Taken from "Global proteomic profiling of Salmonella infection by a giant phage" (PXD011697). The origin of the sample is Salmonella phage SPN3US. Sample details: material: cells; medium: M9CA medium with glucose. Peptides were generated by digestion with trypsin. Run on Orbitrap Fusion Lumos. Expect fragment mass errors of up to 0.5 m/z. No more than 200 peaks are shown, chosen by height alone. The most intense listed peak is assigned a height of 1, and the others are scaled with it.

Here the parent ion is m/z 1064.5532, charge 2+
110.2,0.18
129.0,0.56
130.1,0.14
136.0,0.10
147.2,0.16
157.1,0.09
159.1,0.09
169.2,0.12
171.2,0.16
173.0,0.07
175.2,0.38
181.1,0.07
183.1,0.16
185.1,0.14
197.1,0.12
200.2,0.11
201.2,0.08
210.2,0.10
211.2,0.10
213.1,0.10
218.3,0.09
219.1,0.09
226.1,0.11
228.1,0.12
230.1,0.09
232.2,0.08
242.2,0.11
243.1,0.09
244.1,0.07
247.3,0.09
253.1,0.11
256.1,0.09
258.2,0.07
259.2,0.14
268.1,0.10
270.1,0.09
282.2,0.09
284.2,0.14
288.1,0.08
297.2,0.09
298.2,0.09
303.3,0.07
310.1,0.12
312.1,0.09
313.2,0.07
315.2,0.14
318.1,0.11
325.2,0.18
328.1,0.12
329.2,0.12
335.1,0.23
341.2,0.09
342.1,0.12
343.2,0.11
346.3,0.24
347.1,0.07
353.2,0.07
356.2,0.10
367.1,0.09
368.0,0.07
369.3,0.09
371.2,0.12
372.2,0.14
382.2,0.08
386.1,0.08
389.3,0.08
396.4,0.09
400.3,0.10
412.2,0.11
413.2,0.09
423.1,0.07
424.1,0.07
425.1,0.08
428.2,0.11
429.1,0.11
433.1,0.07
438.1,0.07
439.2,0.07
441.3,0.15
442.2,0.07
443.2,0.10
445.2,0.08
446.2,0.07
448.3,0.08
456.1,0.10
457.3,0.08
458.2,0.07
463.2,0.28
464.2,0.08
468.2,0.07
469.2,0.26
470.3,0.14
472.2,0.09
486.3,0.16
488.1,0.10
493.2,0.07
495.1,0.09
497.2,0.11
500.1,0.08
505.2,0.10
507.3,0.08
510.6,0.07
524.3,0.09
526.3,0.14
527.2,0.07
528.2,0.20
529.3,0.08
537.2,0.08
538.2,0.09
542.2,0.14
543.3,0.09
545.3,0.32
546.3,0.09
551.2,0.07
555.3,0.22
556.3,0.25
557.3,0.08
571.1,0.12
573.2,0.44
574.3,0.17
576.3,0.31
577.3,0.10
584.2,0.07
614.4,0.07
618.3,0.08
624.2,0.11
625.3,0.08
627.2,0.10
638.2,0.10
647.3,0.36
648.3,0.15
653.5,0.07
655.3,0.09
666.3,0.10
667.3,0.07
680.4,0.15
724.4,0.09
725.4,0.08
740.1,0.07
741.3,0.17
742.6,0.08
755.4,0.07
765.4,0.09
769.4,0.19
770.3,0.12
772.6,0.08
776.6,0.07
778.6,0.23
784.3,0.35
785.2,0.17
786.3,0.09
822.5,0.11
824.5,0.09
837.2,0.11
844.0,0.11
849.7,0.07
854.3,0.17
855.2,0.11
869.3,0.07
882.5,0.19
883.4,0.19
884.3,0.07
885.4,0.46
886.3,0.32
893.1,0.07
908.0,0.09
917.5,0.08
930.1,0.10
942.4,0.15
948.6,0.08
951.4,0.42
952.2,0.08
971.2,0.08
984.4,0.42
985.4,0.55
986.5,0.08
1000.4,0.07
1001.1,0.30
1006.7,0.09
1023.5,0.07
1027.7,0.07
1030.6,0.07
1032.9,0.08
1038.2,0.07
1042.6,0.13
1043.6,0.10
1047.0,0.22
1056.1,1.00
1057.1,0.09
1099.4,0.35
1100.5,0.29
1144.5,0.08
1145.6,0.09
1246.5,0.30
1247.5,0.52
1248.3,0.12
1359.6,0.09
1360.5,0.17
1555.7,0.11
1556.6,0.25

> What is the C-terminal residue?
Arginine, i.e. R.

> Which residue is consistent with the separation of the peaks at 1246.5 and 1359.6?
The gap comes to 113.1. The residue that fits is leucine or isoleucine (L/I), residue mass 113.1.

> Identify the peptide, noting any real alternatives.
KVSGNSPVIFDVTHALQC(cam)R, 99%

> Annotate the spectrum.
110.2 imm. H; 157.1 y1-H2O; 175.2 y1; 200.2 a2; 228.1 b2; 297.2 b3-H2O; 315.2 b3; 318.1 y2-NH3; 335.1 y2; 372.2 b4; 445.2 y3-H2O; 463.2 y3; 464.2 y3 M+1; 468.2 b5-H2O; 469.2 b5-NH3; 486.3 b5; 545.3 a6; 555.3 b6-H2O; 573.2 b6; 574.3 b6 M+1; 576.3 y4; 577.3 y4 M+1; 647.3 y5; 648.3 y5 M+1; 680.4 y11++; 769.4 b8; 770.3 b8 M+1; 784.3 y6; 785.2 y6 M+1; 882.5 b9; 885.4 y7; 886.3 y7 M+1; 951.4 y17++; 984.4 y8; 1099.4 y9; 1100.5 y9 M+1; 1144.5 b11; 1246.5 y10; 1359.6 y11; 1555.7 y13

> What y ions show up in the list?
y1, y2, y3, y4, y5, y6, y7, y8, y9, y10, y11, y13 and y17.

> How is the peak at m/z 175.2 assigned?
The peak at m/z 175.2 is the ion y1, which here means the last residue (R), charge 1+.